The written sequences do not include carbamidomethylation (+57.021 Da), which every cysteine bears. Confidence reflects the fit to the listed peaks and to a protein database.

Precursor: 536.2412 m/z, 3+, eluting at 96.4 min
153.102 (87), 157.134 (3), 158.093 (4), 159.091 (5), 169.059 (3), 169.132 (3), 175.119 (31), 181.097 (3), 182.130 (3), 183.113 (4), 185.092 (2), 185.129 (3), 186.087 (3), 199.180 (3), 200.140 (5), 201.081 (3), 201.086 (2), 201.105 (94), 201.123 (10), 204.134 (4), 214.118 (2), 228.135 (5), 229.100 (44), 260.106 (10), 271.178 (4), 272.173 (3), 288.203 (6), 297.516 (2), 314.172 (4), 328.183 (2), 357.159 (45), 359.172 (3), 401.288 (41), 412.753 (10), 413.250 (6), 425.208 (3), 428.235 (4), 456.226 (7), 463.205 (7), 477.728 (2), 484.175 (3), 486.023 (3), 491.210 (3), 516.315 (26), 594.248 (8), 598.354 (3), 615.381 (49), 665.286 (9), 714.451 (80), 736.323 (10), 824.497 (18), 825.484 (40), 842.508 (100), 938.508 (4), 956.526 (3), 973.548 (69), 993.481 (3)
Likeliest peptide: ANWEQELAAMCQR (0.90)
Modified residues: only the fixed ones; Calculated monoisotopic mass: 1605.7028 Da; Precursor error: -0.6 ppm; Share of listed intensity explained: 9%; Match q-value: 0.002; Protein match: Tyrosine aminotransferase, tyrosine-repressible, PLP-dependent (tyrB, Q1LDI7); Species: Cupriavidus metallidurans
Ion assignments: a2 = 158.093, W immonium = 159.091, b2-NH3 = 169.059, y1 = 175.119, b2 = 186.087, y7²⁺ = 425.208, y3 = 463.205, y4 = 594.248, y5 = 665.286, y6 = 736.323

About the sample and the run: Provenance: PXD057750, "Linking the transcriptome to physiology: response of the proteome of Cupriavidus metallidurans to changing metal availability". Organism(s): Cupriavidus metallidurans CH34. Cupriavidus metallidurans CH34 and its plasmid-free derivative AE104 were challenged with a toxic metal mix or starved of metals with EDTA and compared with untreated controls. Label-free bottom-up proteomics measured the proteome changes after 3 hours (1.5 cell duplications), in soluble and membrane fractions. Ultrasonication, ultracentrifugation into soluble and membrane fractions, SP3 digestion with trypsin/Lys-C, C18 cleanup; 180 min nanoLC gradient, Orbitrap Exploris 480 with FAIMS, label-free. Experimental condition: medium: Tris-buffered mineral salt medium with sodium gluconate. The peptides come from proteins digested with trypsin. Spectra were recorded on Orbitrap Exploris 480 using HCD fragmentation.